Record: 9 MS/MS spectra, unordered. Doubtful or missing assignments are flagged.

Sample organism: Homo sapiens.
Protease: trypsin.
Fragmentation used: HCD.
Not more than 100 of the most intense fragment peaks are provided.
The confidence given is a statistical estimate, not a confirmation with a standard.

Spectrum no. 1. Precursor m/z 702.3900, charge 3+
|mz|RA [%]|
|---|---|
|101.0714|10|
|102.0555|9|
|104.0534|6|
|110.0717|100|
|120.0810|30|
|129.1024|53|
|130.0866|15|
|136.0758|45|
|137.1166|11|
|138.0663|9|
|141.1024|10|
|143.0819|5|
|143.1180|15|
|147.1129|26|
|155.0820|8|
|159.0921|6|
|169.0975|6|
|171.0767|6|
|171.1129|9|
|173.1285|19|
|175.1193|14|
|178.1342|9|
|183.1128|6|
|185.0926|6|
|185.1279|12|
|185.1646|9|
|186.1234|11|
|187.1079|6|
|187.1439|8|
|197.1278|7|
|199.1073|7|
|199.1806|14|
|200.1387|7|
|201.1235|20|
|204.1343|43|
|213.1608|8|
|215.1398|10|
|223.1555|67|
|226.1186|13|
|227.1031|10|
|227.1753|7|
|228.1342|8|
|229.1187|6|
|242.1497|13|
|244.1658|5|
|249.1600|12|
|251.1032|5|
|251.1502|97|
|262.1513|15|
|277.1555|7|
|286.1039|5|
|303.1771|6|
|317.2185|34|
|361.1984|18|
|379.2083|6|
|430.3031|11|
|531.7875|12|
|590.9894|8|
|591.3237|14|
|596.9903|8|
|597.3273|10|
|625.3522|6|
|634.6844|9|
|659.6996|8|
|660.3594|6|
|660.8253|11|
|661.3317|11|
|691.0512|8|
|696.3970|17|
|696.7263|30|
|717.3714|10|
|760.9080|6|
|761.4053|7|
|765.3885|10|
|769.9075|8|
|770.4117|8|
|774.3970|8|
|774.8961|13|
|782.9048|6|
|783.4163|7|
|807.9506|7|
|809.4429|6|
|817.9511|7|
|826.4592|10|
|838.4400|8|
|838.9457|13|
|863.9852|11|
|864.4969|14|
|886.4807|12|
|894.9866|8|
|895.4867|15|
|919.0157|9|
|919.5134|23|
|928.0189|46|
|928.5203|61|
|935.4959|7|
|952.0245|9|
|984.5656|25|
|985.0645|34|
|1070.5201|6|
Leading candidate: HLQLAIRN[+0.9840]DEELNKLLGK
Match probability: 0.90
Peak labels: imm(Q) 101.0714, imm(E) 102.0555, imm(H) 110.0717, y1-H2O 129.1024, y1-NH3 130.0866, int(LG-CO) 143.1180, y1 147.1129, int(LG) 171.1129, int(LA) 185.1279, y2-H2O 186.1234, y2-NH3 187.1079, int(LL-CO) 199.1806, int(LN-CO) 200.1387, y2 204.1343, a2 223.1555, int(LL) 227.1753, int(LN) 228.1342, int(LQ) 242.1497, b2 251.1502, y3 317.2185, b3-H2O 361.1984, b3 379.2083, y4 430.3031, b9 2+ 531.7875, b11 2+ 660.8253, b11 2+ iso1 661.3317, precursor-H2O 3+ 696.3970, precursor-NH3 3+ 696.7263, b12 2+ 717.3714, b13-H2O 2+ 765.3885, b13 2+ 774.3970, b13 2+ iso1 774.8961, b14 2+ 838.4400, b14 2+ iso1 838.9457, y15 2+ 863.9852, b15-NH3 2+ 886.4807, b15 2+ 894.9866, b15 2+ iso1 895.4867, y16-H2O 2+ 919.0157, y16-NH3 2+ 919.5134, y16 2+ 928.0189, y16 2+ iso1 928.5203, y17 2+ 984.5656, y17 2+ iso1 985.0645

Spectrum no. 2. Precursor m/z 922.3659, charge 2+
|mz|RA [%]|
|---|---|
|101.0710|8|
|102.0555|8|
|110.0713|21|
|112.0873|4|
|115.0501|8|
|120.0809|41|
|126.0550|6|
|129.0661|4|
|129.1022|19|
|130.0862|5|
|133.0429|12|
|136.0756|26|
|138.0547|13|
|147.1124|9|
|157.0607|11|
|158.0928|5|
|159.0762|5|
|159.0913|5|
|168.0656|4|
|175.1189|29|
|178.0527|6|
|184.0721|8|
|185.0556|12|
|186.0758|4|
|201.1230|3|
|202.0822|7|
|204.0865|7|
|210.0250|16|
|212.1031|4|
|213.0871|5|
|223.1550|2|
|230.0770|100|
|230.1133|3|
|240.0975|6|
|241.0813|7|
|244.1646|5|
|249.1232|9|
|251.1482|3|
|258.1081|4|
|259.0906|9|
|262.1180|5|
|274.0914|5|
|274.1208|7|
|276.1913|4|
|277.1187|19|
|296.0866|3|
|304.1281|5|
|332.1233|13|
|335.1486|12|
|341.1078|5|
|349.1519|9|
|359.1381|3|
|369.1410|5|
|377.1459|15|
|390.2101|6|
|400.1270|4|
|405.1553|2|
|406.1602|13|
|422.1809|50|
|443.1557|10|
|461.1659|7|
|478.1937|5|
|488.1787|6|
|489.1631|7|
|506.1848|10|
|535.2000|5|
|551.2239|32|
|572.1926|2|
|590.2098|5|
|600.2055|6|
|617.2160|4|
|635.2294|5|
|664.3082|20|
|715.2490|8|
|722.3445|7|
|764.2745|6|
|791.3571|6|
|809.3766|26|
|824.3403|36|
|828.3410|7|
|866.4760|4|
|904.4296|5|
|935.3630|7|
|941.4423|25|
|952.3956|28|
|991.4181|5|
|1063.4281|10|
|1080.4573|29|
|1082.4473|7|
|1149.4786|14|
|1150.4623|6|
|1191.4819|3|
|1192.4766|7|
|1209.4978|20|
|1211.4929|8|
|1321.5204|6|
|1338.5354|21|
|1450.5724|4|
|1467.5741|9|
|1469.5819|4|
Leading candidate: NN[+0.9840]FEEEQQC[+57.0215]LESC[+57.0215]R
Match probability: 0.50
Other candidates: N[+0.9840]NFEEEQQC[+57.0215]LESC[+57.0215]R 0.45
Peak labels for the first candidate: imm(Q) 101.0710, imm(E) 102.0555, imm(R-NH3) 112.0873, imm(F) 120.0809, imm(C(cam)) 133.0429, y1-NH3 158.0928, y1 175.1189, a2 202.0822, b2 230.0770, int(EQ-CO) 230.1133, int(EQ-H2O) 240.0975, int(EE-H2O) 241.0813, int(FE-CO) 249.1232, int(EQ) 258.1081, int(EE) 259.0906, int(C[+57.0215]L) 274.1208, int(FE) 277.1187, y2 335.1486, a3 349.1519, b3-H2O 359.1381, b3 377.1459, y3-NH3 405.1553, int(FEE) 406.1602, y3 422.1809, a4 478.1937, b4-H2O 488.1787, b4-NH3 489.1631, b4 506.1848, int(FEEE) 535.2000, y4 551.2239, b5-H2O 617.2160, b5 635.2294, y5 664.3082, b6 764.2745, y6 824.3403, y7-NH3 935.3630, y7 952.3956, y8-NH3 1063.4281, y8 1080.4573, y9-H2O 1191.4819, y9-NH3 1192.4766, y9 1209.4978, y10-NH3 1321.5204, y10 1338.5354, y11 1467.5741

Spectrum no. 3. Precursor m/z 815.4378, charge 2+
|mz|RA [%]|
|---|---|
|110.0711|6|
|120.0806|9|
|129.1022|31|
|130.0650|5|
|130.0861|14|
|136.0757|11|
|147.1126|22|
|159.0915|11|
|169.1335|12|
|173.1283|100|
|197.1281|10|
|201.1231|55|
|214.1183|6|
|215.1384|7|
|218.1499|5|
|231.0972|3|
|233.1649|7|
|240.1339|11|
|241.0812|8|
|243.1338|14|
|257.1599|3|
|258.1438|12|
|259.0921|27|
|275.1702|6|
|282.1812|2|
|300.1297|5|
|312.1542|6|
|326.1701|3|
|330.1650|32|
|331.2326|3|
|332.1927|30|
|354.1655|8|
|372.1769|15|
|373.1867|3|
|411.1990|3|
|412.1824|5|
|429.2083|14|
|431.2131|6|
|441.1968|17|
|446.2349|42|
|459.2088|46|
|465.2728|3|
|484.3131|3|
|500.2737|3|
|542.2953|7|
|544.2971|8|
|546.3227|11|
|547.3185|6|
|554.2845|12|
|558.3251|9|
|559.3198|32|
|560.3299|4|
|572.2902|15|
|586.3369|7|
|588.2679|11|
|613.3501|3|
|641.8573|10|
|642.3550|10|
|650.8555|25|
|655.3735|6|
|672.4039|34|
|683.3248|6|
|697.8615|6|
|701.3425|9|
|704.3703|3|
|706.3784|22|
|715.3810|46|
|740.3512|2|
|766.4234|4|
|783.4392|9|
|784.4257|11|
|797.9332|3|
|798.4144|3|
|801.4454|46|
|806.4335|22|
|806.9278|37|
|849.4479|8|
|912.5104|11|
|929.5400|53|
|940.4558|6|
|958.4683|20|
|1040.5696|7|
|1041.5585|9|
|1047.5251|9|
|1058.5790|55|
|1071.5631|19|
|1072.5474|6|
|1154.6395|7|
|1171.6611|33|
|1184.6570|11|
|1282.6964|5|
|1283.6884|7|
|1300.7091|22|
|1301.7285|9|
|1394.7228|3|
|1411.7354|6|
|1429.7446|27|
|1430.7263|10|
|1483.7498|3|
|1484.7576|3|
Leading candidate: SIEQ[+0.9840]LEKELLNGQK
Match probability: 0.99
Peak labels: y1-H2O 129.1022, y1-NH3 130.0861, y1 147.1126, a2 173.1283, b2 201.1231, int(IE-CO) 215.1384, int(EQ[+0.9840]-CO) 231.0972, int(EQ[+0.9840]-H2O) 241.0812, int(IE) 243.1338, y2-H2O 257.1599, y2-NH3 258.1438, int(EQ[+0.9840]) 259.0921, y2 275.1702, int(NGQ) 300.1297, b3-H2O 312.1542, b3 330.1650, y3 332.1927, int(IEQ[+0.9840]-H2O) 354.1655, int(IEQ[+0.9840]) 372.1769, y4-NH3 429.2083, a4 431.2131, b4-H2O 441.1968, y4 446.2349, b4 459.2088, y8 2+ 465.2728, int(KELL) 484.3131, int(Q[+0.9840]LEK) 500.2737, y5-NH3 542.2953, a5 544.2971, b5-H2O 554.2845, y5 559.3198, b5 572.2902, y10 2+ 586.3369, y11-H2O 2+ 641.8573, y11-H2O 2+ iso1 642.3550, y11 2+ 650.8555, y6-NH3 655.3735, y6 672.4039, b6-H2O 683.3248, b6 701.3425, y12-H2O 2+ 706.3784, y12 2+ 715.3810, y7-H2O 783.4392, y7-NH3 784.4257, y7 801.4454, precursor-H2O 2+ 806.4335, precursor-NH3 2+ 806.9278, y8-NH3 912.5104, y8 929.5400, b8-H2O 940.4558, b8 958.4683, y9-H2O 1040.5696, y9-NH3 1041.5585, y9 1058.5790, b9 1071.5631, y10-NH3 1154.6395, y10 1171.6611, y11-H2O 1282.6964, y11-NH3 1283.6884, y11 1300.7091, y12-H2O 1411.7354, y12 1429.7446, b13 1483.7498, b13 iso1 1484.7576

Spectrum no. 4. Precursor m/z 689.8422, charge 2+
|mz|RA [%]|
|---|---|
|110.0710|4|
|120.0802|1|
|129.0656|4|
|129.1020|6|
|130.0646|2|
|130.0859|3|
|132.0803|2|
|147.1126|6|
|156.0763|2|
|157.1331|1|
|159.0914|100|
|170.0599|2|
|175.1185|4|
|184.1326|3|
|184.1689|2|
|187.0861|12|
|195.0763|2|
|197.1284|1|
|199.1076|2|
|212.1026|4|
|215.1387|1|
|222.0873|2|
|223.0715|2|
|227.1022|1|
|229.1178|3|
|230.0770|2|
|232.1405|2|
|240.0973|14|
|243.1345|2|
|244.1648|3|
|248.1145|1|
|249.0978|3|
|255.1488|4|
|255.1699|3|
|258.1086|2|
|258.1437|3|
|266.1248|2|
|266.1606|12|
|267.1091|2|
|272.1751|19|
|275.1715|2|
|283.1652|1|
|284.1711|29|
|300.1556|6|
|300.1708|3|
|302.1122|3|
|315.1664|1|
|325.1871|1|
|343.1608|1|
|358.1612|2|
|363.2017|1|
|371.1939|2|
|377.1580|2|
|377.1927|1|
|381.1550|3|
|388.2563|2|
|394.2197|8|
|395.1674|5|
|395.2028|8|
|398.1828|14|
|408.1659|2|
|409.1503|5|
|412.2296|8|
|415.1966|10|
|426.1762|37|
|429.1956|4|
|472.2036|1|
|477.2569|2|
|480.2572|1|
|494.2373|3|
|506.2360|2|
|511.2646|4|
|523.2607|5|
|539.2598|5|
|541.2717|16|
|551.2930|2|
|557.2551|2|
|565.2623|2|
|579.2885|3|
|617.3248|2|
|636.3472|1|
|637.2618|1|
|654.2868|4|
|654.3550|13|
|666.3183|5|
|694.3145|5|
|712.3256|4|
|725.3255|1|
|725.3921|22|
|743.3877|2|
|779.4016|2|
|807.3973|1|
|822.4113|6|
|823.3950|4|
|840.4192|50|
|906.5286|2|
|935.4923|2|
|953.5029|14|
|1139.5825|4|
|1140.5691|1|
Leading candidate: [-17.0265]-QQWIDAIEQHK
Match probability: 0.99
Peak labels: imm(H) 110.0710, y1-H2O 129.1020, y1-NH3 130.0859, y1 147.1126, imm(W) 159.0914, a2 212.1026, int(IE-CO) 215.1387, b2-H2O 222.0873, b2-NH3 223.0715, int(ID) 229.1178, b2 240.0973, int(IE) 243.1345, int(EQ) 258.1086, int(QH) 266.1248, y2-H2O 266.1606, int(WI-CO) 272.1751, y2 284.1711, int(IDA) 300.1556, int(WI) 300.1708, y6 2+ 363.2017, int(IEQ) 371.1939, int(EQH-H2O) 377.1580, y3-H2O 394.2197, int(EQH) 395.1674, y3-NH3 395.2028, a3 398.1828, b3-H2O 408.1659, b3-NH3 409.1503, y3 412.2296, int(WID) 415.1966, b3 426.1762, int(DAIE) 429.1956, y8 2+ 477.2569, a4 511.2646, y4-H2O 523.2607, b4 539.2598, y4 541.2717, y5-H2O 636.3472, b5-NH3 637.2618, b5 654.2868, y5 654.3550, b6 725.3255, y6 725.3921, y7-H2O 822.4113, y7-NH3 823.3950, y7 840.4192, y8-H2O 935.4923, y8 953.5029, y9 1139.5825

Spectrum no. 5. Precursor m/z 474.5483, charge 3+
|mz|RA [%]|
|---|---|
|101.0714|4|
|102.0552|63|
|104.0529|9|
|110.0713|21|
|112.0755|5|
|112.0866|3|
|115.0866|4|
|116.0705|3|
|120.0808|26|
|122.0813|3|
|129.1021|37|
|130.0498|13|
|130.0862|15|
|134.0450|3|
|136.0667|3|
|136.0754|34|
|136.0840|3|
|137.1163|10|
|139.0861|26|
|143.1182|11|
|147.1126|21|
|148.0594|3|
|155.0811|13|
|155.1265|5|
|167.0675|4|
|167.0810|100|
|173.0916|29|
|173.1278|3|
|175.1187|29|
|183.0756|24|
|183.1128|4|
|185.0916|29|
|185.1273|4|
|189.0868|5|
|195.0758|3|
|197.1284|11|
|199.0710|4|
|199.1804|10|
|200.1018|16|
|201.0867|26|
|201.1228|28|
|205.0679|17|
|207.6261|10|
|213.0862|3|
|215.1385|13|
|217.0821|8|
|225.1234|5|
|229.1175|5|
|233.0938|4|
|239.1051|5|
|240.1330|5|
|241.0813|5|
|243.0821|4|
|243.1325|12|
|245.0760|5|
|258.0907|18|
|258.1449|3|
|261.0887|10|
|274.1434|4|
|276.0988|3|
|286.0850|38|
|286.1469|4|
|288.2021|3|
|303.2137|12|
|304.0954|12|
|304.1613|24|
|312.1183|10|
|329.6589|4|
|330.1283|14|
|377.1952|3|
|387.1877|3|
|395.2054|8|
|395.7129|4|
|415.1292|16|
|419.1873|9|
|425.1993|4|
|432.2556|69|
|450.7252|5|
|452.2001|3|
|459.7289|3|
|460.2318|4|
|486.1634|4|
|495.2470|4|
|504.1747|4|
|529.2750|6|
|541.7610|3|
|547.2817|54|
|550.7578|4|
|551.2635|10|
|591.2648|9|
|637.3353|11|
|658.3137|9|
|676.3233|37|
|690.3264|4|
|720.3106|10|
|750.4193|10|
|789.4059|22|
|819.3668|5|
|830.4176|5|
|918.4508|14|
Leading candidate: [+43.0058]-EMEAELEDERK
Match probability: 0.99
Peak labels: imm(E) 102.0552, imm(M) 104.0529, imm(R-NH3) 112.0866, y1-H2O 129.1021, y1-NH3 130.0862, y1 147.1126, y3-H2O 2+ 207.6261, y4 2+ 274.1434, a2 276.0988, b2-H2O 286.0850, y2 303.2137, b2 304.0954, int(EAE-H2O) 312.1183, y5-H2O 2+ 329.6589, int(EAE) 330.1283, y6 2+ 395.2054, b3-H2O 415.1292, y3 432.2556, y7-H2O 2+ 450.7252, y7 2+ 459.7289, b4-H2O 486.1634, y8 2+ 495.2470, b4 504.1747, y4-H2O 529.2750, y4 547.2817, y9-H2O 2+ 550.7578, y5-H2O 658.3137, y5 676.3233, y6 789.4059, y7 918.4508

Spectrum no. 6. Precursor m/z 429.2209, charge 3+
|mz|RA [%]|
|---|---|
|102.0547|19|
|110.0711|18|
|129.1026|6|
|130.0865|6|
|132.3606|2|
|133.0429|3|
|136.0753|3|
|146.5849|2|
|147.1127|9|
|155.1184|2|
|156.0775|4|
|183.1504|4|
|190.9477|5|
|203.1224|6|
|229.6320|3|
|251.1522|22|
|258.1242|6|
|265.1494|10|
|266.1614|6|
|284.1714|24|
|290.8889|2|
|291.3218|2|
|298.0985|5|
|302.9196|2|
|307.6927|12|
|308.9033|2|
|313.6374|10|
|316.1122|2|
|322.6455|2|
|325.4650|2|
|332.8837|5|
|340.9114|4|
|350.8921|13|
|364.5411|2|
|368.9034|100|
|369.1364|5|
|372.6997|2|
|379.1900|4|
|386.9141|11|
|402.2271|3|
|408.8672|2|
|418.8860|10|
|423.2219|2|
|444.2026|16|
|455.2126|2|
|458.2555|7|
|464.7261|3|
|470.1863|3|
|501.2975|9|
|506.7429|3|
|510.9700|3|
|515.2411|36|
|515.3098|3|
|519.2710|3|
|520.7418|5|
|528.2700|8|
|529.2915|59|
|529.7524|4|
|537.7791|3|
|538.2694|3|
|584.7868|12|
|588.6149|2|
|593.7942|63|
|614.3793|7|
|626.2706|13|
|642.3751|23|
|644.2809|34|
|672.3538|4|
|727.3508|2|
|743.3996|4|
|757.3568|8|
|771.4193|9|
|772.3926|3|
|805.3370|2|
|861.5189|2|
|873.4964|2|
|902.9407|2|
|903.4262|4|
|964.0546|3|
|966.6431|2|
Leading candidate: VMRAALEAC[+57.0215]HK
Match probability: 0.99
Peak labels: imm(E) 102.0547, imm(H) 110.0711, y1-H2O 129.1026, y1-NH3 130.0865, imm(C(cam)) 133.0429, y1 147.1127, a2 203.1224, b4 2+ 229.6320, y4 2+ 258.1242, b5 2+ 265.1494, y2-H2O 266.1614, y2 284.1714, int(C[+57.0215]H) 298.0985, y5-H2O 2+ 313.6374, y5 2+ 322.6455, int(AC[+57.0215]H) 369.1364, y6 2+ 379.1900, precursor-H2O 3+ 423.2219, y3 444.2026, b4 458.2555, a5 501.2975, y4 515.2411, y9-H2O 2+ 519.2710, y9 2+ 528.2700, b5 529.2915, y10-H2O 2+ 584.7868, y10 2+ 593.7942, a6 614.3793, y5-H2O 626.2706, b6 642.3751, y5 644.2809, y6 757.3568, b7 771.4193

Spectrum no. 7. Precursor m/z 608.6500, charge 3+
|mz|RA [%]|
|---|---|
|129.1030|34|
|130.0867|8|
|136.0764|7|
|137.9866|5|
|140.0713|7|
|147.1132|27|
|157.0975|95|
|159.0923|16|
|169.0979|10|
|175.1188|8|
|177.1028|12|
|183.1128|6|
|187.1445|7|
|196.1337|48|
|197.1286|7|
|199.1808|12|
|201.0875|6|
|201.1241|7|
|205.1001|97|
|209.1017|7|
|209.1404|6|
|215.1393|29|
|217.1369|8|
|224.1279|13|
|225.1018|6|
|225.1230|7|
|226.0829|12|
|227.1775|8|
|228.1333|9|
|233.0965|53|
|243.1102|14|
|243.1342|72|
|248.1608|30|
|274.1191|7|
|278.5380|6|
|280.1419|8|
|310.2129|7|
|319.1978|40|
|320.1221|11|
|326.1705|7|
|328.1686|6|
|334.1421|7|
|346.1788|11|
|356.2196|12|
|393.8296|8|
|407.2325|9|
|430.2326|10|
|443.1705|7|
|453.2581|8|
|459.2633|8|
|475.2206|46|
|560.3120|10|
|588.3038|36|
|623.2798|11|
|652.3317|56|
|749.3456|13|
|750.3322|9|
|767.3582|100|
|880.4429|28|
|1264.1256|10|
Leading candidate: TMLELLNQLDGFEATK with an M+1 precursor
Match probability: 0.90
Peak labels: y1-H2O 129.1030, y1-NH3 130.0867, y1 147.1132, int(LL-CO) 199.1808, int(EA) 201.0875, a2 205.1001, int(LE-CO) 215.1393, int(LE-H2O) 225.1230, int(LL) 227.1775, int(LN) 228.1333, b2 233.0965, int(NQ) 243.1102, int(LE) 243.1342, y2 248.1608, y3 319.1978, int(DGF) 320.1221, b3-H2O 328.1686, int(GFE) 334.1421, b3 346.1788, int(LEL) 356.2196, y4-H2O 430.2326, b4 475.2206, a5 560.3120, b5 588.3038, y6 652.3317, y7-H2O 749.3456, y7-NH3 750.3322, y7 767.3582, y8 880.4429

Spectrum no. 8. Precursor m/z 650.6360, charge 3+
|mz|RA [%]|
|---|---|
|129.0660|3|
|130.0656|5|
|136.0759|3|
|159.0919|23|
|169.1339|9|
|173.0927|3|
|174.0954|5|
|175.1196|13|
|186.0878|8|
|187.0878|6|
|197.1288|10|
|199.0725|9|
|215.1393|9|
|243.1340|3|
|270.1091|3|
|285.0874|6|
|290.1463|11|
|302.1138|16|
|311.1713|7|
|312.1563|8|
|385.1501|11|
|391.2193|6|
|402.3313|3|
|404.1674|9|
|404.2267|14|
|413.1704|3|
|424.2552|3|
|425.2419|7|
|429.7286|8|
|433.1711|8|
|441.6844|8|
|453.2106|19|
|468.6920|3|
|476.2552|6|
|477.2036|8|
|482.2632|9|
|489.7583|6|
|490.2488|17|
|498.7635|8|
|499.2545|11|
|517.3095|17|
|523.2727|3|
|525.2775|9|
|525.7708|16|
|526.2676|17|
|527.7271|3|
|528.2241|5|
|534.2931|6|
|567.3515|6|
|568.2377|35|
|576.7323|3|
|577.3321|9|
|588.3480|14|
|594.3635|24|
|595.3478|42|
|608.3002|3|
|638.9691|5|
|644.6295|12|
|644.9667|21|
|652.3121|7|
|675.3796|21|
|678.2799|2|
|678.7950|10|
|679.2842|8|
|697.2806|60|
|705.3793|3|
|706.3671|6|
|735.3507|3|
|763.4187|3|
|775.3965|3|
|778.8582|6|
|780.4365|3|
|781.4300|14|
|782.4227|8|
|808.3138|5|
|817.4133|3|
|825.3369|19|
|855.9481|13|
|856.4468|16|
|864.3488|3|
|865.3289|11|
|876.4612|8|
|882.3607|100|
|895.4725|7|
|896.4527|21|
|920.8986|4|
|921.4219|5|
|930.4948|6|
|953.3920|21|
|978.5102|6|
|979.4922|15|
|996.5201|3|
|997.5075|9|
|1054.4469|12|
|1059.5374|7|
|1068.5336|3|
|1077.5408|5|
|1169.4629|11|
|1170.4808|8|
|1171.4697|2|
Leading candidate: PVN[+0.9840]LGLWDTAGQEDYDR
Match probability: 0.99
Peak labels: int(AG) 129.0660, imm(Y) 136.0759, imm(W) 159.0919, a2 169.1339, int(TA) 173.0927, y1 175.1196, int(GQ) 186.0878, b2 197.1288, y2 290.1463, int(WD) 302.1138, b3 312.1563, y6-H2O 2+ 404.1674, y6 2+ 413.1704, b4 425.2419, y7-NH3 2+ 433.1711, y7 2+ 441.6844, y3 453.2106, y8-NH3 2+ 468.6920, y8 2+ 477.2036, b5 482.2632, y9 2+ 527.7271, a6 567.3515, y4 568.2377, y10-NH3 2+ 576.7323, b6-H2O 577.3321, b6 595.3478, precursor-H2O 3+ 644.6295, precursor-NH3 3+ 644.9667, y11 2+ 678.2799, y5 697.2806, b7-H2O 763.4187, b7 781.4300, y6-NH3 808.3138, y6 825.3369, y7-H2O 864.3488, y7-NH3 865.3289, y7 882.3607, b8 896.4527, y8 953.3920, b9-H2O 979.4922, b9 997.5075, y9 1054.4469, b10 1068.5336, y10 1169.4629

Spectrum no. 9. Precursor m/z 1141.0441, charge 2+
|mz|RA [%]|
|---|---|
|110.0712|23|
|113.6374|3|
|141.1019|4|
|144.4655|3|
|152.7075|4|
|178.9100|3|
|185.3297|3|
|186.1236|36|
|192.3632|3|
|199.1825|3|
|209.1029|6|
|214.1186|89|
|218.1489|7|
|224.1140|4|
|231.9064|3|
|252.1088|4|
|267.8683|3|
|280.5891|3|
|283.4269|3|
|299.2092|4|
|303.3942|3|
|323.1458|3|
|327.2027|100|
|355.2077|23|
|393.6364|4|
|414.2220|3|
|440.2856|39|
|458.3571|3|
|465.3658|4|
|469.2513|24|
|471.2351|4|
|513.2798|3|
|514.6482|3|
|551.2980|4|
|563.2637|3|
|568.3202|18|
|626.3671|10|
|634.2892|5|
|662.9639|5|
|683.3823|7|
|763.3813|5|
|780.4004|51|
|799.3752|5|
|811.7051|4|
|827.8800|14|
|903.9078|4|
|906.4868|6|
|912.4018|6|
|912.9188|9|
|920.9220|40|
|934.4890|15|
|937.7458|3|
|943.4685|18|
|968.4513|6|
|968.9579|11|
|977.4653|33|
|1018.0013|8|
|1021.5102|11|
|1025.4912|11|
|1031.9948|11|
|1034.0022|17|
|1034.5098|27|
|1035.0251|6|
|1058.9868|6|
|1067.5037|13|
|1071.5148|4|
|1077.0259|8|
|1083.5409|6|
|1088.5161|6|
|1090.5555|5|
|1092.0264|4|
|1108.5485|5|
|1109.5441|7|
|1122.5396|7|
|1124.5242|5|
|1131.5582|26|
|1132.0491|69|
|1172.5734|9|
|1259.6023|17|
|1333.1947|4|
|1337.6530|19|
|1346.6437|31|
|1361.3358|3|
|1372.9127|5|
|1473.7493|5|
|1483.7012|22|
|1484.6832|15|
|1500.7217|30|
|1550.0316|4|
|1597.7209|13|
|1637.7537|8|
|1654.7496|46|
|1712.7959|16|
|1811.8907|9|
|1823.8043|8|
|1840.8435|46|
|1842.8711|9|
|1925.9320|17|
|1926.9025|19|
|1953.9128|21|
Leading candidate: NVIIWGNHSSTQYPDVNHAK with an M+1 precursor
Match probability: 0.90
Peak labels: imm(H) 110.0712, a2 186.1236, int(HA) 209.1029, b2 214.1186, y2 218.1489, int(NH-CO) 224.1140, int(NH) 252.1088, a3 299.2092, int(NHA) 323.1458, b3 327.2027, y3 355.2077, b4 440.2856, y4 469.2513, int(IWGN) 471.2351, y5-NH3 551.2980, y5 568.3202, b5 626.3671, b6 683.3823, y7-NH3 763.3813, y7 780.4004, y14 2+ 799.3752, y15 2+ 827.8800, y16-NH3 2+ 912.4018, y16 2+ 920.9220, b8 934.4890, y8 943.4685, y17-H2O 2+ 968.4513, y17-NH3 2+ 968.9579, y17 2+ 977.4653, b9 1021.5102, y18-NH3 2+ 1025.4912, b18 2+ 1031.9948, y18 2+ 1034.0022, y18 2+ iso1 1034.5098, b19-NH3 2+ 1058.9868, b19 2+ 1067.5037, y9 1071.5148, y19 2+ 1083.5409, b10-H2O 1090.5555, b10 1108.5485, b10 iso1 1109.5441, precursor-H2O 2+ 1131.5582, precursor-NH3 2+ 1132.0491, y10 1172.5734, y11 1259.6023, b12 1337.6530, y12 1346.6437, y13 1483.7012, b13 1500.7217, y14 1597.7209, y15-NH3 1637.7537, y15 1654.7496, b15 1712.7959, b16 1811.8907, y16-NH3 1823.8043, y16 1840.8435, b17 1925.9320, y17 1953.9128